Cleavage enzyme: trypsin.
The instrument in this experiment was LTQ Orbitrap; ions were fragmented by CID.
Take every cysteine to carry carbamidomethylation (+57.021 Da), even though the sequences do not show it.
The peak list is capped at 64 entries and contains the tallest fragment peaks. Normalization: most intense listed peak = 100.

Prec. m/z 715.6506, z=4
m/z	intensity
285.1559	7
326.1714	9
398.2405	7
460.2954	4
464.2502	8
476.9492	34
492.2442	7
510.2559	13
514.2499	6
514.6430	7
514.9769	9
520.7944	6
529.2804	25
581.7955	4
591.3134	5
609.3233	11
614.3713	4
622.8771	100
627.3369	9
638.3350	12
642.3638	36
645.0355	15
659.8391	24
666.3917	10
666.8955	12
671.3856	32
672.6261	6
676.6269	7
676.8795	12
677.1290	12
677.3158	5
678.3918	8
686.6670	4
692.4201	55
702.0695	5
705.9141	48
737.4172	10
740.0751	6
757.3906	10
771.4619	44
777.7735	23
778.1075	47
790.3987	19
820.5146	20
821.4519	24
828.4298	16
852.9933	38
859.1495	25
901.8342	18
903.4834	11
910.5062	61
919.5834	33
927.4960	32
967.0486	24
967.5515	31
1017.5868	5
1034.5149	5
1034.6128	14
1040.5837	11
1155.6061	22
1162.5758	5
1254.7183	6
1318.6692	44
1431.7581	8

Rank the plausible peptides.
GVQLMLDAVIDYLPSPLDVKPIIGHR
Reliability: very high
Next best: none found

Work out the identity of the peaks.
285.1559 b3 | 326.1714 internal PLD | 398.2405 b4 | 460.2954 y8++ | 476.9492 y13+++ | 510.2559 internal PSPLD | 514.6430 y14+++ | 514.9769 y14+++ isotope | 529.2804 b5 | 609.3233 internal PSPLDV | 614.3713 a6 | 622.8771 y11++ | 642.3638 b6 | 645.0355 y17+++ | 666.3917 y12++ | 666.8955 y12++ isotope | 676.6269 y24++++ | 676.8795 y24++++ isotope | 677.1290 y24++++ 2nd isotope | 692.4201 y6 | 705.9141 y13-H2O++ | 740.0751 y20+++ | 757.3906 b7 | 771.4619 y14++ | 777.7735 y21+++ | 778.1075 y21+++ isotope | 820.5146 y7 | 821.4519 y22+++ | 828.4298 b8 | 852.9933 y15++ | 859.1495 y23+++ | 901.8342 y24+++ | 910.5062 y16++ | 919.5834 y8 | 927.4960 b9 | 967.0486 y17++ | 967.5515 y17++ isotope | 1017.5868 y9-NH3 | 1034.6128 y9 | 1040.5837 b10 | 1155.6061 b11 | 1318.6692 b12 | 1431.7581 b13